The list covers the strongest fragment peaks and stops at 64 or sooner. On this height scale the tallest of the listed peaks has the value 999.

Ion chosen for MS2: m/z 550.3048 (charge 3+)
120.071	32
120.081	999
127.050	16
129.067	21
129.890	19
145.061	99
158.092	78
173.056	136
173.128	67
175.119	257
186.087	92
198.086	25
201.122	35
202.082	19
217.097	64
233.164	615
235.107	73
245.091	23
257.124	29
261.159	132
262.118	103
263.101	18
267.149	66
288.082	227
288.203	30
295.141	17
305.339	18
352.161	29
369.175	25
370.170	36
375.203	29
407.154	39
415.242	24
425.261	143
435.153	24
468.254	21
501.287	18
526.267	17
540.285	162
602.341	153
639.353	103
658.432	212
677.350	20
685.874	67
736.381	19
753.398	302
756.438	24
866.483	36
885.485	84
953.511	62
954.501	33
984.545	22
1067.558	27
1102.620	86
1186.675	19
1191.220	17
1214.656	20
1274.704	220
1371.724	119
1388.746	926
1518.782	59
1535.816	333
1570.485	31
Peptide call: LFNATTVEDLITRR
Reliability: almost certain, 99%
Elemental formula: C72H121N21O23
Calculated monoisotopic mass: 1647.8944 Da
Precursor mass error: -1.1 ppm
Share of listed intensity explained: 69%
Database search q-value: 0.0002
Precursor neutral mass: 1647.893 Da
Stretches of unproven order: V7-D9, L10-R13
Peak labels:
120.071	32 ?
120.081	999 imm F
127.050	16 ?
129.067	21 ?
129.890	19 ?
145.061	99 ?
158.092	78 y1-NH3
173.056	136 ?
173.128	67 internal TV-CO
175.119	257 y1
186.087	92 internal NA
198.086	25 ?
201.122	35 internal TV
202.082	19 ?
217.097	64 ?
233.164	615 a2
235.107	73 ?
245.091	23 ?
257.124	29 ?
261.159	132 b2
262.118	103 internal FN
263.101	18 ?
267.149	66 ?
288.082	227 ?
288.203	30 ?
295.141	17 ?
305.339	18 ?
352.161	29 ?
369.175	25 ?
370.170	36 ?
375.203	29 b3
407.154	39 ?
415.242	24 y3-NH3
425.261	143 ?
435.153	24 ?
468.254	21 ?
501.287	18 y8²⁺
526.267	17 ?
540.285	162 ?
602.341	153 y10²⁺
639.353	103 ?
658.432	212 y5
677.350	20 ?
685.874	67 y12-H2O²⁺
736.381	19 ?
753.398	302 ?
756.438	24 y6-NH3
866.483	36 ?
885.485	84 y7-NH3
953.511	62 ?
954.501	33 ?
984.545	22 y8-NH3
1067.558	27 ?
1102.620	86 y9
1186.675	19 ?
1191.220	17 ?
1214.656	20 ?
1274.704	220 y11
1371.724	119 y12-NH3
1388.746	926 y12
1518.782	59 y13-NH3
1535.816	333 y13
1570.485	31 ?

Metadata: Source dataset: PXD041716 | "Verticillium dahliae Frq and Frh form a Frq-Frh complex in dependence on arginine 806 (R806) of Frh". Sample source (organism): Verticillium dahliae JR2. Mycelia grown 2 days in simulated xylem medium in light; GFP-trap pull-down; chloroform-methanol extraction; trypsin digestion with RapiGest; StageTip cleanup; LC-MS/MS on Q Exactive HF (HCD); MaxQuant/Perseus label-free analysis. Recorded for this sample: strain: JR2; material: mycelium; medium: simulated xylem medium; time: 2 days; extract: GFP pull-down eluate. Proteolysis was carried out with trypsin. MS/MS acquired on Q Exactive HF. These are deconvoluted peaks, so an ion of higher charge, the precursor included, can appear at its 1+ m/z.